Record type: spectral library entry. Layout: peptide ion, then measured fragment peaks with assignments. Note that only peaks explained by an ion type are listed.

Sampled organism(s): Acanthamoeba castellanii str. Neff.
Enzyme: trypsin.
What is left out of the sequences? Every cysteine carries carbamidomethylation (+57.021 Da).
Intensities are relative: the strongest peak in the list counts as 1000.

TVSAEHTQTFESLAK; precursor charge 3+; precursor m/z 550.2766
101.071;113 immonium Q,
102.055;25 immonium E,
110.071;167 immonium H,
120.081;69 immonium F,
130.086;72 y1-NH3,
147.113;154 y1,
157.133;35 LA-CO internal,
159.076;34 SA internal,
173.128;1000 a2,
185.129;31 LA internal,
201.123;188 b2,
218.150;113 y2,
267.109;32 EH internal,
418.266;66 y4,
425.177;65 SAEH internal,
547.307;29 y5,
694.378;35 y6,
795.421;83 y7,
923.486;47 y8,
1024.532;228 y9,
1143.573;146 y10-H2O,
1161.577;253 y10,
1213.539;42 b11-H2O,
1272.612;77 y11-H2O,
1361.659;62 y12,
1430.689;310 y13-H2O,
1448.700;691 y13
Confidence: 99%

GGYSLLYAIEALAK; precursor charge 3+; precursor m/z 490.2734
115.050;25 b2,
129.103;38 y1-H2O,
136.076;1000 immonium Y,
147.113;32 y1,
218.150;105 y2,
314.172;121 AIE internal,
331.233;55 y3,
385.208;67 AIEA internal,
402.270;133 y4,
460.216;48 b5-H2O,
478.231;51 b5,
531.316;330 y5,
644.400;280 y6,
715.432;326 y7,
878.490;102 y8
Confidence: 99%